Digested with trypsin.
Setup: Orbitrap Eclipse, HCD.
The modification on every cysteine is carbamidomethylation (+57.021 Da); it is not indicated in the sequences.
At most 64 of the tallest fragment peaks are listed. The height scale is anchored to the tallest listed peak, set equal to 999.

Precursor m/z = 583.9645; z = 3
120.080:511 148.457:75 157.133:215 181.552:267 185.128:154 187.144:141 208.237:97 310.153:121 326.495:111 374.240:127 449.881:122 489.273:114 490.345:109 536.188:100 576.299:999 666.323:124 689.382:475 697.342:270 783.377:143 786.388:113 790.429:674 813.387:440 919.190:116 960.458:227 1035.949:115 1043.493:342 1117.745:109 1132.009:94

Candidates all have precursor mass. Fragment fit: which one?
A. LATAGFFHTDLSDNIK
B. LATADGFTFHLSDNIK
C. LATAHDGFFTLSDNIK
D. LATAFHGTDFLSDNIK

Candidate C, LATAHDGFFTLSDNIK. Ion matches (b and y): 7 for A, 7 for B, 10 for C and 7 for D.

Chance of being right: 0.99
Explained peaks:
- 576.299: y_5
- 790.429: y_7
- 120.080: imm(F)
- 689.382: y_6
- 813.387: b_8
- 1043.493: b_10-H2O
- 697.342: y_12²⁺
- 960.458: b_9
- 157.133: a_2
- 185.128: b_2
- 783.377: y_14²⁺
- 374.240: y_3
- 666.323: b_7
- 310.153: internal-TAH